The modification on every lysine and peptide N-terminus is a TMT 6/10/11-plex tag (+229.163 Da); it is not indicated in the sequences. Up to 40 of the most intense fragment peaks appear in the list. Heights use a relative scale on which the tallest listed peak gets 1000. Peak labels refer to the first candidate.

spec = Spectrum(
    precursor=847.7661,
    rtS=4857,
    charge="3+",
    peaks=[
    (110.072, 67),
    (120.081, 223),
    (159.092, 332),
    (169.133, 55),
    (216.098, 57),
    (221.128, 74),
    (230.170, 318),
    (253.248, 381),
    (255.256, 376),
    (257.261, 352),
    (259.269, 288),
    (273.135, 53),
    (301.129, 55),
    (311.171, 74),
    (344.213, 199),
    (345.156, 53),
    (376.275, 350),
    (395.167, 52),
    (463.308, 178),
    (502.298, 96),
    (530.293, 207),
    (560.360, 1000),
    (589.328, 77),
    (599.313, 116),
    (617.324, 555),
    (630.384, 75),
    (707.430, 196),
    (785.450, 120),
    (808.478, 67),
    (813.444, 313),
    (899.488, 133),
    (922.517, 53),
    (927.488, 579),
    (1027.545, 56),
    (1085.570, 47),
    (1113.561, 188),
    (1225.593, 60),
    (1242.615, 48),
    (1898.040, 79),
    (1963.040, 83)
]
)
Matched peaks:
- imm F, 120.081
- imm W, 159.092
- internal-NT, 216.098
- intact tag, 230.170
- internal-NW-CO, 273.135
- internal-NW, 301.129
- internal-PVN, 311.171
- b1, 344.213
- y1, 376.275
- y2, 463.308
- a2, 502.298
- b2, 530.293
- y3, 560.360
- a3, 589.328
- b3-H2O, 599.313
- b3, 617.324
- y4, 707.430
- a5, 785.450
- y5, 808.478
- b5, 813.444
- a6, 899.488
- y6, 922.517
- b6, 927.488
- a7, 1085.570
- b7, 1113.561
- b8-NH3, 1225.593
- b8, 1242.615
Ranked matches:
1) NWSPVNWEETFNTFPSK, 0.99
Mods: only the fixed ones | Formula: C113[13C]8H171N25[15N]2O33 | Explained intensity: 74% | Source protein: Beta-hexosaminidase (KIW84_035628, A0A9D5B6X5) | Residues: 384-400 | Protein's organism: Pisum sativum | Precursor neutral mass: 2540.276 Da | Residues whose order the peaks leave open: P4-V5, E9-F11

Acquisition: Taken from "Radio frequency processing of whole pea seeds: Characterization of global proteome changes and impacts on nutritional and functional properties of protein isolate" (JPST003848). The biological material was derived from Lathyrus oleraceus subsp. oleraceus. The sample: material: seed protein isolate. The peptides come from proteins digested with trypsin. The data come from Q Exactive.